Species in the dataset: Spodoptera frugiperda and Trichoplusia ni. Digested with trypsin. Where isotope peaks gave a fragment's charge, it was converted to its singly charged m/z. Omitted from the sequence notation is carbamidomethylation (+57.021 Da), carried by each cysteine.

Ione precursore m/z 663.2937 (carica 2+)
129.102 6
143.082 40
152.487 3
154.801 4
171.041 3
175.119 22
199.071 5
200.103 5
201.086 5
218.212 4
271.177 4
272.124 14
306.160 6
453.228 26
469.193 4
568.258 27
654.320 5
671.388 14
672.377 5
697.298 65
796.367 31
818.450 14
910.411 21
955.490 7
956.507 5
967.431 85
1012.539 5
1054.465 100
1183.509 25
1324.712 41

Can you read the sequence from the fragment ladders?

Taking the precursor at m/z 663.2937 with its charge of 2+, we get a neutral mass of 1324.573 Da.

With water plus a proton (19.018) as the starting point, the y ladder from the C-terminus reads:
y1 175.119: +156.101 = R
y2 306.160: +131.041 = M
y3 453.228: +147.068 = F
y4 568.258: +115.030 = D
y5 697.298: +129.040 = E
y6 796.367: +99.069 = V
y7 910.411: +114.044 = N
y8 967.431: +57.020 = G
y9 1054.465: +87.034 = S
y10 1183.509: +129.044 = E
Last y ion to whole peptide (MH+): 142.07 = tentatively A + A

Series: b; read from: N-terminus; start: a proton (1.007):
b2 143.082: +142.075 = tentatively A + A
b3 272.124: +129.042 = E

Reading, N- to C-terminus: <gap 142.075>ESGNVEDFMR (unresolved stretches are given as masses).

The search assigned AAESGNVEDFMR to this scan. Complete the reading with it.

142.075 Da is AA, whose residues add up to 142.074.
Its calculated mass is 1324.572 Da, and the precursor gives 1324.573.

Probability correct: 99%
Peak assignments: y1 (175.119), y2 (306.160), y3 (453.228), y4 (568.258), y5 (697.298), y6 (796.367), y7 (910.411), y8 (967.431), y9 (1054.465), y10 (1183.509), b2 (143.082), b3 (272.124), internal AE (201.086)